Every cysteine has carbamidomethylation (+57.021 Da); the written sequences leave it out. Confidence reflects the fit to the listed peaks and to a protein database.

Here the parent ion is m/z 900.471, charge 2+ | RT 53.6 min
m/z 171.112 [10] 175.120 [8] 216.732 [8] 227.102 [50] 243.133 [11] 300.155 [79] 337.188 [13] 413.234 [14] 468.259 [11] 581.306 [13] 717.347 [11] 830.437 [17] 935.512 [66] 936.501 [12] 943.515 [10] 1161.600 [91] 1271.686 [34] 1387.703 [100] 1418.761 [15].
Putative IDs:
  LGELPEPEPFAAFVQR (high, 90%)
Calculated monoisotopic mass: 1798.9254 Da
Share of listed intensity explained: 79%
Bond coverage: 6 of 15
Protein match: GTP cyclohydrolase 1 type 2 homolog (RAM_05950, A0A9R0NSB6)
Protein positions: 139-154
Taxon: Amycolatopsis mediterranei
Peak identities:
175.12: y1 +R
935.51: y8
468.26: y8++
1161.60: y10 +PE
581.31: y10++
1387.70: y12 +PE
171.11: b2 +LG
300.16: b3 +E
413.23: b4 +L
227.10: PE internal
243.13: EL internal

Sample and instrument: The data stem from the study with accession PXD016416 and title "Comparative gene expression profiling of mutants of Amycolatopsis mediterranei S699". The sample was taken from Amycolatopsis mediterranei S699. Conditions of this sample: material: cells. The protease used was trypsin. The instrument in this experiment was Q Exactive.